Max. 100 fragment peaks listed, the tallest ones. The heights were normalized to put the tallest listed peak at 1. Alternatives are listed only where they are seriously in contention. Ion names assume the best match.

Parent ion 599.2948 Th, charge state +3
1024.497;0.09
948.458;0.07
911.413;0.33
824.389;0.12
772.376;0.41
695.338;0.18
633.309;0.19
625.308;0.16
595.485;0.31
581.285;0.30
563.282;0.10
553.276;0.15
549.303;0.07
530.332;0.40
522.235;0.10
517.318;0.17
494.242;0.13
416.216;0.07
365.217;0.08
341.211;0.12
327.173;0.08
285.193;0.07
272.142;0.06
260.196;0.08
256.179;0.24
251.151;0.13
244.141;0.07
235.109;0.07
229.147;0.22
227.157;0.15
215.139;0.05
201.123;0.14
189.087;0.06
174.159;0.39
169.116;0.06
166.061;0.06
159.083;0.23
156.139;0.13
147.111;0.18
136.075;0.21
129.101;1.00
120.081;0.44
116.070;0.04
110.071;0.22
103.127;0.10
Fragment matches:
mz,ion
147.111,y1+
365.217,y3+
581.285,y5+
695.338,y6+
824.389,y7+
911.413,y8+
1024.497,y9+
251.151,b2+
625.308,b6+
772.376,b7+
129.101,y1-H2O+
201.123,y2-NH3+
563.282,y5-H2O+
522.235,internal PGYGF
110.071,imm H
120.081,imm F
136.075,imm Y
Interpretation: IHPGYGFLSENSEFAK
Estimated confidence: very high, 99%
Alternatives: none
Modifications: none; Elemental formula: C83H118N20O25; Intensity explained: 52%; Cleavages seen: 9 of 15; Measured neutral mass: 1794.863 Da; Peptide ends: one end was not made by the enzyme

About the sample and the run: Proteins were proteolysed with trypsin.